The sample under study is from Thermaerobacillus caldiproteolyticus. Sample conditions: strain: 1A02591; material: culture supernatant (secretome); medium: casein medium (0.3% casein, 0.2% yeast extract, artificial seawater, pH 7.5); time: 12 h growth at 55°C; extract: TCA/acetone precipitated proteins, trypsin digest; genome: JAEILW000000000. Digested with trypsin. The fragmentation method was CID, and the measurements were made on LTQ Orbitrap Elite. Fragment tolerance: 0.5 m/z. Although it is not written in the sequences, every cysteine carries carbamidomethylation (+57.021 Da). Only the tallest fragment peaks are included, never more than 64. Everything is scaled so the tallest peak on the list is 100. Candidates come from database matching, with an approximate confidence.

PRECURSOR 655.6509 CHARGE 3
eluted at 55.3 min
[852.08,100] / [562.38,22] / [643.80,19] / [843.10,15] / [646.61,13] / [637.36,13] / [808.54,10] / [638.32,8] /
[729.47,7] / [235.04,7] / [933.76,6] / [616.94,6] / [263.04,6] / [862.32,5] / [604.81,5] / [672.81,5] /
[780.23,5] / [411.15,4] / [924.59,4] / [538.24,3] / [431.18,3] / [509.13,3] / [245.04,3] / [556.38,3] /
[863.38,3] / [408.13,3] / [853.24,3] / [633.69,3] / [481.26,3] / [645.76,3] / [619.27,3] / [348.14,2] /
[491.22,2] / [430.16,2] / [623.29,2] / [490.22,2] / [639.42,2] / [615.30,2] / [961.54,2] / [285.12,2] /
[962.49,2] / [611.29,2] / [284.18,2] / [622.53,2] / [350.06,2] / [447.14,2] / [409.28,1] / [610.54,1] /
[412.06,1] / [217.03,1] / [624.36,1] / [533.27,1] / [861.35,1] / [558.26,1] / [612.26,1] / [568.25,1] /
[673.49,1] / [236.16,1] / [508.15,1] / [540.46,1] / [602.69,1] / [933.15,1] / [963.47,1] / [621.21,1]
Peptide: VYSGTLDSGSYVMNSTKR
How sure: 0.90
Chemical formula: C83H133N23O30S
Precursor error: -0.0 ppm
Backbone bonds with an ion: 6 of 17
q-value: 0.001
Protein: Elongation factor G (fusA, A0A7V9ZAA2)
Location: 329-346
What each peak is: y16++ at 852.08, y16-H2O+++ at 562.38, y16-H2O++ at 843.10, y15++ at 808.54, a2+ at 235.04, y17++ at 933.76, b2+ at 263.04, y12++ at 672.81, y14++ at 780.23, b2-H2O+ at 245.04, y4+ at 491.22